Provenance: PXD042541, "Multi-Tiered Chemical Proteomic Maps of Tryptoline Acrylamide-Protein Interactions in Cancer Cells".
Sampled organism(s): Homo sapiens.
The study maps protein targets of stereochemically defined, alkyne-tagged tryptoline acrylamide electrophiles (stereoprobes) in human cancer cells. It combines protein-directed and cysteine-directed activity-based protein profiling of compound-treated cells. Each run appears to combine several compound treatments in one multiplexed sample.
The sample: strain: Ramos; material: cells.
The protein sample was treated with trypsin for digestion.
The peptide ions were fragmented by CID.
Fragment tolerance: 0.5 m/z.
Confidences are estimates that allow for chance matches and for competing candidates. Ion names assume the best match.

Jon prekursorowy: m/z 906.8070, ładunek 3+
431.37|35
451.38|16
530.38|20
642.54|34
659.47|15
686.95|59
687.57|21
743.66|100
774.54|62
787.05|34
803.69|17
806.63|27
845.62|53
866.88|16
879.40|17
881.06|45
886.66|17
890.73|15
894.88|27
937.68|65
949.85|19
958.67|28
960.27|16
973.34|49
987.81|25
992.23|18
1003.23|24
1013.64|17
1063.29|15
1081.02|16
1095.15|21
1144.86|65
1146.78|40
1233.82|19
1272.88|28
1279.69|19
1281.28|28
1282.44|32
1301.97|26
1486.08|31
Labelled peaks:
431.37	y3
530.38	y4
659.47	y5
774.54	y6
845.62	y7
958.67	y8
1146.78	y10
1233.82	y11
1301.97	b11
686.95	b12 2+
1486.08	b13
743.66	b13 2+
787.05	b14 2+
881.06	b16 2+
937.68	b17 2+
973.34	b18 2+
1095.15	b20 2+
1144.86	b21 2+
1272.88	b23 2+
806.63	b15-H2O 2+
Likeliest peptide: (tmtpro)-NAPSPAATSSIAISGMIADEVQQR
Chance of being right: 90%
Molecular formula: C108[13C]7H193N31[15N]2O40S
Species: Homo sapiens